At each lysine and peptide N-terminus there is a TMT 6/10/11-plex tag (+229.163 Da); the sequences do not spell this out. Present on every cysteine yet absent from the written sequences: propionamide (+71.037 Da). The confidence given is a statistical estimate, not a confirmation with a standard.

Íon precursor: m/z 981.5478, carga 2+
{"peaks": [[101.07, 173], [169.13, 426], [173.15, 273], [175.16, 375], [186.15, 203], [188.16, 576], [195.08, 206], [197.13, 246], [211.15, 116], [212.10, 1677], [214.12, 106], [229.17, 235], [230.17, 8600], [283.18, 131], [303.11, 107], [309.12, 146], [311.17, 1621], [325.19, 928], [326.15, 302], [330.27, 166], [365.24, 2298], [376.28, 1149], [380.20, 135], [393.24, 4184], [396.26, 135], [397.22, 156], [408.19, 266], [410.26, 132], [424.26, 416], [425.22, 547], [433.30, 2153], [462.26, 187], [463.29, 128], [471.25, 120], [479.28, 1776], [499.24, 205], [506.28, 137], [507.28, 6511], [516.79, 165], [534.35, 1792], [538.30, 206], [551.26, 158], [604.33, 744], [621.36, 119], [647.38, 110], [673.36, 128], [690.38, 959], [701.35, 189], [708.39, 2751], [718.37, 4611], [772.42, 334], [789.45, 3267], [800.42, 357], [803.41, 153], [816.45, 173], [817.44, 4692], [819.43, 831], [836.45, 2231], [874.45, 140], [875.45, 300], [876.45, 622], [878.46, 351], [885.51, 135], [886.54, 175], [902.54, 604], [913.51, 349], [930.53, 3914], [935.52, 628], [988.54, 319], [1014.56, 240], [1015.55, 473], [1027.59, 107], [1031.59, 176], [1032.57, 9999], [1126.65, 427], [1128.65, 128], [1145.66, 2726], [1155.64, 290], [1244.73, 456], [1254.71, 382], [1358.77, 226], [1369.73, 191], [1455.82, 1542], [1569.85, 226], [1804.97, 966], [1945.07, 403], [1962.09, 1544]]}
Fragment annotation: {"y1": 376.28, "y2": 433.30, "y3": 534.35, "y4": 708.39, "y5": 836.45, "y6": 935.52, "y7": 1032.57, "y7^2": 516.79, "y8": 1145.66, "y9": 1244.73, "y10": 1358.77, "y11": 1455.82, "b1": 393.24, "b2": 507.28, "b3": 604.33, "b4": 718.37, "b5": 817.44, "b6": 930.53, "b7": 1027.59, "b8": 1126.65, "b9": 1254.71, "y4-H2O": 690.38, "y5-NH3": 819.43, "y7-H2O": 1014.56, "y7-NH3": 1015.55, "b4-NH3": 701.35, "b5-NH3": 800.42, "b6-NH3": 913.51, "a1": 365.24, "a2": 479.28, "a5": 789.45, "a6": 902.54, "prec": 1962.09, "PV-CO internal": 169.13, "PV internal": 197.13, "LP internal": 211.15, "NP internal": 212.10, "NV internal": 214.12, "QC internal": 303.11, "PNV internal": 311.17, "PVQ internal": 325.19, "NPN internal": 326.15, "PNVL internal": 424.26, "NPNV internal": 425.22, "PVQC internal": 499.24, "imm. Q": 101.07, "intact tag": 230.17}
Sequence: YNPNVLPVQCTGK (very high, 99%)
Mods: only the fixed ones | Formula: C82[13C]8H146N20[15N]2O24S | Theoretical neutral mass: 1961.0810 Da | Error: +0.0 ppm | Intensity explained: 89% | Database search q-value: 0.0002 | Measured neutral mass: 1961.081 Da

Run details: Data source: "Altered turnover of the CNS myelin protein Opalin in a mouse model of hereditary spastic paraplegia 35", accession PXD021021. The sample is from Mus musculus. Sample details: material: brain myelin; mixed conditions: wild type and FA2H knockout at 6, 13 and 17 months. Digest: trypsin. Source instrument: LTQ Orbitrap Velos. These are deconvoluted peaks, so an ion of higher charge, the precursor included, can appear at its 1+ m/z.